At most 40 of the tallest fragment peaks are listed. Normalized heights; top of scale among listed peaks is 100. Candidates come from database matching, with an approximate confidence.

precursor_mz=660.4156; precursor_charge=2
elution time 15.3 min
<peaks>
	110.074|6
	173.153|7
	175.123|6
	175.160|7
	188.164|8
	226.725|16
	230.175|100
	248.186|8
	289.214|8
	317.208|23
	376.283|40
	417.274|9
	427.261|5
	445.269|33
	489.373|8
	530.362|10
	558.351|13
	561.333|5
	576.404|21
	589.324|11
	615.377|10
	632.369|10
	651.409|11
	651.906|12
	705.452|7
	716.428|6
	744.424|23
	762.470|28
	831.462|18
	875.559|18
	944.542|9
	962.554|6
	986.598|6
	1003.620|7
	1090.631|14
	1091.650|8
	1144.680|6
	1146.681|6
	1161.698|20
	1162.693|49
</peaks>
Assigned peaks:
376.283 y_1 +K[+229.1629]
489.373 y_2 +L
576.404 y_3 +S
705.452 y_4 +E
762.470 y_5 +G
875.559 y_6 +L
1003.620 y_7 +Q
317.208 b_1 +[+229.1629]-S
445.269 b_2 +Q
558.351 b_3 +L
615.377 b_4 +G
744.424 b_5 +E
831.462 b_6 +S
944.542 b_7 +L
986.598 y_7-NH3
427.261 b_2-H2O
289.214 a_1
417.274 a_2
530.362 a_3
716.428 a_5
651.409 parent-H2O^2
651.906 parent-NH3^2
230.175 cleaved tag
Likeliest peptide: [+229.1629]-SQLGESLK[+229.1629]
Chance of being right: 99%
Next best: none
Bond coverage: 7 of 7 | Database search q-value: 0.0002

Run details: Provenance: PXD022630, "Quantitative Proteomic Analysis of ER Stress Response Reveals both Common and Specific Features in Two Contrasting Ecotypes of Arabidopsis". The sample was obtained from Arabidopsis thaliana. Sample conditions: material: whole seedlings. The sample was digested using trypsin. Fragment spectra were generated by HCD and measured on Q Exactive.